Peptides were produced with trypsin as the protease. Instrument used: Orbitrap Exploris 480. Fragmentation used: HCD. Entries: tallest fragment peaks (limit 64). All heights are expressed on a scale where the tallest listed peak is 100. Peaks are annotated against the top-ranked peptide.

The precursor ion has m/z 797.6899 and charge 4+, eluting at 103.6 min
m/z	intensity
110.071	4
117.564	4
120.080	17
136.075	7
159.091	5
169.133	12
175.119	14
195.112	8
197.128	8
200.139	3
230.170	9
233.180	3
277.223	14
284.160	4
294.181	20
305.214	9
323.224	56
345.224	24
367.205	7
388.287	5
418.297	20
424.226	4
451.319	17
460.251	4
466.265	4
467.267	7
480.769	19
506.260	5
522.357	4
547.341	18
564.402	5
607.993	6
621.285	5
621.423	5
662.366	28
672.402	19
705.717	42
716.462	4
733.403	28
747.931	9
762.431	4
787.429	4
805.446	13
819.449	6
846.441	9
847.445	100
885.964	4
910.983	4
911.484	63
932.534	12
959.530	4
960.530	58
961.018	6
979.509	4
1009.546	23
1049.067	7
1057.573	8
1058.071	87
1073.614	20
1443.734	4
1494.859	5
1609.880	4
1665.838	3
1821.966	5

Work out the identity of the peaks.
mz,ion
175.119,y1 +R
345.224,y3 +AV
460.251,y4 +D
672.402,y6 +LV
787.429,y7 +D
1494.859,y10 +K(+304.21)FQ
747.931,y10(2+)
1609.880,y11 +D
805.446,y11(2+)
1821.966,y13 +PD
911.484,y13(2+)
607.993,y13(3+)
961.018,y14(2+) +V
1009.546,y15(2+) +P
1058.071,y16(2+) +P
705.717,y16(3+)
418.297,b1 +(+304.21)-I
547.341,b2 +E
662.366,b3 +D
733.403,b4 +A
847.445,b5 +N
960.530,b6 +L
1073.614,b7 +I
1049.067,y16-18(2+)
819.449,a5
932.534,a6
169.133,internal PV-28
195.112,internal PP
197.128,internal PV
294.181,internal PPV
506.260,internal PPVPD
621.285,internal PPVPDD
120.080,imm. F
305.214,tag ion

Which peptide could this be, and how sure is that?
(+304.21)-IEDANLIPPVPDDK(+304.21)FQDLVDAVR - 99%

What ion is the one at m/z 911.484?
The peak at m/z 911.484 is the ion y13(2+), which here means the last 13 residues (PDDKFQDLVDAVR), charge 2+.

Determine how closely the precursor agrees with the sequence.
The expected m/z is 797.6928, making the error -3.7 ppm.

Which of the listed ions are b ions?
b1, b2, b3, b4, b5, b6 and b7.

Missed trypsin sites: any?
No cut occurred after K14, so the count is 1.